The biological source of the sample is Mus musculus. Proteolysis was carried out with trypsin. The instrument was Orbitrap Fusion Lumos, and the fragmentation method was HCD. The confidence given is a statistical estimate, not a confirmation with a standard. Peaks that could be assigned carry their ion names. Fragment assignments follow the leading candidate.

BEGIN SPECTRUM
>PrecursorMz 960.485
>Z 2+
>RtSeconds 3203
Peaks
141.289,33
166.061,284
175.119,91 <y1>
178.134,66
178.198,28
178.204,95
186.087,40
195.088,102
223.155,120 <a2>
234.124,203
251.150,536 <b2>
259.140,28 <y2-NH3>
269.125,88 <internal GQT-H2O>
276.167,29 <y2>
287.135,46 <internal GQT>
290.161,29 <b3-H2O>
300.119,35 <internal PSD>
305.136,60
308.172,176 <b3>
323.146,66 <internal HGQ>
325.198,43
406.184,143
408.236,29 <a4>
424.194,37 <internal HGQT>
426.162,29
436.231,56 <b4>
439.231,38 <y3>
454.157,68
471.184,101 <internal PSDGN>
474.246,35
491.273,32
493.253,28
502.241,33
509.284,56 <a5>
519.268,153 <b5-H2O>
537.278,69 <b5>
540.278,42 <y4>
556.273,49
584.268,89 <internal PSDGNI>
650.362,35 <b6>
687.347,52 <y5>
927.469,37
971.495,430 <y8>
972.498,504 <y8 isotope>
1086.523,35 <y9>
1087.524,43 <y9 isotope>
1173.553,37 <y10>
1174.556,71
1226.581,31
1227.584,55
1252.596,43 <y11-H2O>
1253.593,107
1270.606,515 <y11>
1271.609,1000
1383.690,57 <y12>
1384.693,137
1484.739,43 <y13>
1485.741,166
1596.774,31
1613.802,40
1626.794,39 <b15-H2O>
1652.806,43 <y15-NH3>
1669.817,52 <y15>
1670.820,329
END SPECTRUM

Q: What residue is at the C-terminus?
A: Arginine (R).

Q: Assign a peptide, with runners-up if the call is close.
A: IHGQTIPSDGNIFTYTR 99%

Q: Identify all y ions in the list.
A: y1, y2, y3, y4, y5, y8, y9, y10, y11, y12, y13 and y15.